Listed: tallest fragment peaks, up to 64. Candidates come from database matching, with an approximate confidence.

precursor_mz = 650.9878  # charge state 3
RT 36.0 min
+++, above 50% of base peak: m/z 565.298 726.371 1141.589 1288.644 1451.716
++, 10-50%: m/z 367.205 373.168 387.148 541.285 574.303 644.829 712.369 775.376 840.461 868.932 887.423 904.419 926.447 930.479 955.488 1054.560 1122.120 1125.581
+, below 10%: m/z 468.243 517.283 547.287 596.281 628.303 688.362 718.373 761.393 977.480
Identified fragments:
b4: 387.148
y4: 468.243
y5-H2O: 547.287
y5: 565.298
y11++: 644.829
y6: 712.369
y12++: 726.371
y7: 840.461
y15++: 868.932
y16++: 926.447
y8: 955.488
y9: 1054.560
y10: 1141.589
y11: 1288.644
y12: 1451.716
Matches: {"VDGDIYFSVDKFPTYGK": "high, 99%"}
PTMs: none
Chemical formula: C92H131N19O28
Calculated monoisotopic mass: 1949.9411 Da
Backbone bonds with an ion: 12 of 16
Precursor neutral mass: 1949.942 Da

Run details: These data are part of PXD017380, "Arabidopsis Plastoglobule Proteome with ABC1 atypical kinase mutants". The origin of the sample is Arabidopsis thaliana. Cleaved with trypsin. The spectra were recorded on Q Exactive.